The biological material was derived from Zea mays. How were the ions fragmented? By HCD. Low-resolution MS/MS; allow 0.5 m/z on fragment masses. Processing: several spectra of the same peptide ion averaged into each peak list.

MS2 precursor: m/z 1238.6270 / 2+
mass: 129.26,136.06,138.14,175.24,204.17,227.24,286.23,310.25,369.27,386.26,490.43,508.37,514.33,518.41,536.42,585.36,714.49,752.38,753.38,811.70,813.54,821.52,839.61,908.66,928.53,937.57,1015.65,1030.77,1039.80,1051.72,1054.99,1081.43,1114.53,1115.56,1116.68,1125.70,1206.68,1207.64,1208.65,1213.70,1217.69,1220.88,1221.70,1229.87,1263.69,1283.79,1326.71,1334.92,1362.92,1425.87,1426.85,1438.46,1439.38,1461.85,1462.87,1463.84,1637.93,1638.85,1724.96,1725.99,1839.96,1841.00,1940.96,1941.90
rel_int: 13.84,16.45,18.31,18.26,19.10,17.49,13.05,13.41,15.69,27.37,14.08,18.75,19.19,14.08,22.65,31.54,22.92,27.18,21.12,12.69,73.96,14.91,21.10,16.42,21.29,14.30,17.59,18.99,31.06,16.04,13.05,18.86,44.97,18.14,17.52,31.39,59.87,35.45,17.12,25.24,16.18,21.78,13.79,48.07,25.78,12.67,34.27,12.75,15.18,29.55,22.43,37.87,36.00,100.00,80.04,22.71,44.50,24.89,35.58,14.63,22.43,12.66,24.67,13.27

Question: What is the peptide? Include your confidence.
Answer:
1) IIATHTDSPDVLVWDVEAQPNR, 0.99

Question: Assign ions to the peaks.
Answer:
175.24,y1
227.24,b2
369.27,y3-NH3
386.26,y3
508.37,a5
514.33,y4
518.41,b5-H2O
536.42,b5
585.36,y5
714.49,y6
752.38,b7
813.54,y7
821.52,b8-H2O
839.61,b8
928.53,y8
1030.77,y18-H2O++
1039.80,y18++
1051.72,b10
1114.53,y9
1115.56,y9 isotope
1125.70,y20++
1213.70,y10
1229.87,p-H2O++
1263.69,b12
1326.71,y11
1362.92,b13
1425.87,y12
1426.85,y12 isotope
1637.93,y14
1638.85,y14 isotope
1724.96,y15
1725.99,y15 isotope
1839.96,y16
1841.00,y16 isotope
1940.96,y17
1941.90,y17 isotope